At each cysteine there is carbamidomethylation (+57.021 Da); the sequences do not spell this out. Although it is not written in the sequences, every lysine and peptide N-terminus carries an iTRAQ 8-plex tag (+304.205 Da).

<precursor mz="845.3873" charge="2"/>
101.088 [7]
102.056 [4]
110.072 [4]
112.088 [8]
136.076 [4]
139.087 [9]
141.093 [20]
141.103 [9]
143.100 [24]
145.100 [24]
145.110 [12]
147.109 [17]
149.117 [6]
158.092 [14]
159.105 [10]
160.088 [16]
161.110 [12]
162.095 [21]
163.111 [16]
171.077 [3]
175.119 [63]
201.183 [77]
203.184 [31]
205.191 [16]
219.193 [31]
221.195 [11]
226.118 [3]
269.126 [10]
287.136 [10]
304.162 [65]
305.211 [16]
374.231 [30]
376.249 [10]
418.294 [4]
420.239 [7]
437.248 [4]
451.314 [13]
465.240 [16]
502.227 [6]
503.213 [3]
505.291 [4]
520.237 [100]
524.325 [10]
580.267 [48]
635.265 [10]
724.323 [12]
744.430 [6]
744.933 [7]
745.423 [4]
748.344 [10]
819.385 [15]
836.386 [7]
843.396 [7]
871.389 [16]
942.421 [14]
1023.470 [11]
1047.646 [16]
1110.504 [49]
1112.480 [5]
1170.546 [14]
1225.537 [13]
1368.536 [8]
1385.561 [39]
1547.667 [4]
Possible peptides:
  CDSGFALDSEER, 99%
Modifications: only the fixed ones
Theoretical neutral mass: 1688.7619 Da
Share of listed intensity explained: 49%
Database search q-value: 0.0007
Neutral mass: 1688.760 Da
Residues the ladder does not order: S9-E10
Peak identities:
175.119  y1
304.162  y2
520.237  y4
635.265  y5
748.344  y6
819.385  y7
1023.470  y9
1110.504  y10
1225.537  y11
465.240  b1
580.267  b2
724.323  b4
871.389  b5
942.421  b6
1170.546  b8
158.092  y1-NH3
287.136  y2-NH3
502.227  y4-H2O
503.213  y4-NH3
437.248  a1
843.396  a5
836.386  p-H2O²⁺
102.056  imm E
112.088  imm R-NH3
305.211  intact tag

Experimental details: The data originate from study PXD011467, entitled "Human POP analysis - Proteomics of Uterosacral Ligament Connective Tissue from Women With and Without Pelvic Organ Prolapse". In terms of species, the sample is from Homo sapiens. Conditions of this sample: material: uterosacral ligament connective tissue. enzyme=trypsin. Acquisition was done on Q Exactive.